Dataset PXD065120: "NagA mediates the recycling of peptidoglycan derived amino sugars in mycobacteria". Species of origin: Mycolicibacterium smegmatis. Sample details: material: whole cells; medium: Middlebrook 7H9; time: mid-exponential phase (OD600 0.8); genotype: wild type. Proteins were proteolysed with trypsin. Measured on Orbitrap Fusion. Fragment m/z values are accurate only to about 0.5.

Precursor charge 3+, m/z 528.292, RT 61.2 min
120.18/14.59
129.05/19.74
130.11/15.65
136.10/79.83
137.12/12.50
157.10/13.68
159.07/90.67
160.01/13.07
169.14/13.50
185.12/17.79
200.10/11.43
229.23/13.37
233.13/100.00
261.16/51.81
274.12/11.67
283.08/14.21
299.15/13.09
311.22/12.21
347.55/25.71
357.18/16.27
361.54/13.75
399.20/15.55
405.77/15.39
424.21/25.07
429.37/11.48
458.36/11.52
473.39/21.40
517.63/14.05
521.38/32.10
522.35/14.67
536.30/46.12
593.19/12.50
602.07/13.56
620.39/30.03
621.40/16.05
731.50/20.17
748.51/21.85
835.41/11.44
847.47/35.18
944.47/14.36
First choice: EIRHWLQVFAQR
Confidence: 99%
Also possible: none close
Mods: none
Molecular formula: C73H111N23O17
Share of listed intensity explained: 44%
Cleavages seen: 5 of 11
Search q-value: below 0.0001
Protein: Glutamine-dependent NAD(+) synthetase (nadE, I7GDU2)
Neutral mass: 1581.854 Da
Residues whose order the peaks leave open: E1-R3, W5-L6, F9-R12
Peaks accounted for:
120.18/14.59 immonium F
129.05/19.74 unassigned
130.11/15.65 unassigned
136.10/79.83 unassigned
137.12/12.50 unassigned
157.10/13.68 y1-H2O+
159.07/90.67 immonium W
160.01/13.07 unassigned
169.14/13.50 unassigned
185.12/17.79 unassigned
200.10/11.43 b3++
229.23/13.37 unassigned
233.13/100.00 unassigned
261.16/51.81 y4++
274.12/11.67 unassigned
283.08/14.21 unassigned
299.15/13.09 unassigned
311.22/12.21 unassigned
347.55/25.71 unassigned
357.18/16.27 y3-NH3+
361.54/13.75 unassigned
399.20/15.55 b3+
405.77/15.39 unassigned
424.21/25.07 unassigned
429.37/11.48 unassigned
458.36/11.52 unassigned
473.39/21.40 b7-H2O++
517.63/14.05 unassigned
521.38/32.10 y4+
522.35/14.67 y4+ 13C
536.30/46.12 b4+
593.19/12.50 y9++
602.07/13.56 unassigned
620.39/30.03 y5+
621.40/16.05 y5+ 13C
731.50/20.17 unassigned
748.51/21.85 y6+
835.41/11.44 b6+
847.47/35.18 unassigned
944.47/14.36 unassigned